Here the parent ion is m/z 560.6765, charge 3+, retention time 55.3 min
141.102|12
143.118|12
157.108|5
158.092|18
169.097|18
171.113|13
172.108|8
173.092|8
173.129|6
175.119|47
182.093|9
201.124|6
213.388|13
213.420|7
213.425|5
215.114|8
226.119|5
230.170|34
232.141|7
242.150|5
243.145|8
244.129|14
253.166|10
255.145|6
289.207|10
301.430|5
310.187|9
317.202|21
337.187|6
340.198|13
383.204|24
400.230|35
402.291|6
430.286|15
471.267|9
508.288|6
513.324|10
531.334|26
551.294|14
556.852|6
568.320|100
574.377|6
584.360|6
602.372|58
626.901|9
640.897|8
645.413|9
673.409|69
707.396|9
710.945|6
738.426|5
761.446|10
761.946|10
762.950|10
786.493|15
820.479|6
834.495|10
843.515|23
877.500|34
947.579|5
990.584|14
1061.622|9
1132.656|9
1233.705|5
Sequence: [TMT6plex]-SLTAALGLRPAPAGR
Conf.: 0.99
Next best: -
Modifications: a TMT 6/10/11-plex tag on the N-terminus
Mass error: +1.9 ppm
Intensity explained: 81%
Bonds covered: 12 of 14
Observed mass: 1679.008 Da
Peak identities:
141.10	internal PA-28
143.12	internal LG-28
157.11	y1-18
158.09	y1-17
169.10	internal PA
171.11	internal LG
173.09	internal TA
175.12	y1
215.11	y2-17
226.12	internal PAG
230.17	whole tag
232.14	y2
242.15	internal ALG
244.13	internal TAA
289.21	a1
317.20	b1
337.19	internal PAPA
383.20	y4-17
400.23	y4
402.29	a2
430.29	b2
471.27	y5
513.32	b3-18
531.33	b3
551.29	y6-17
556.85	b9^2
568.32	y6
574.38	a4
584.36	b4-18
602.37	b4
640.90	b11^2
645.41	a5
673.41	b5
707.40	y7-17
786.49	b6
820.48	y8-17
843.52	b7
877.50	y9-17
990.58	y10-17
1061.62	y11-17
1132.66	y12-17
1233.71	y13-17

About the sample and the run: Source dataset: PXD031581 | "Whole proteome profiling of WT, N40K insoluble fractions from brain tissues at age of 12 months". The sample was prepared from Mus musculus. Insoluble proteome of hippocampus from 12-month-old wild-type and N40K transgenic mice (splicing-related Alzheimer's disease model) was profiled to find protein changes in insoluble fractions. Samples were TMT-multiplexed and fractionated by basic pH reverse-phase chromatography before LC-MS/MS. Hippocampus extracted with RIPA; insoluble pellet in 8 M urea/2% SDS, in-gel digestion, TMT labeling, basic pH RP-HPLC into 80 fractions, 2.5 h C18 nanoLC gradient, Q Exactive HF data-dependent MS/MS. Experimental condition: run type: fraction series; material: hippocampus; time: 12 months of age; extract: RIPA-insoluble fraction (8 M urea, 2% SDS); tmt mix: wild type and N40K transgenic; fraction: 32. The protein sample was treated with trypsin for digestion. How were the spectra acquired? On Q Exactive HF, using HCD.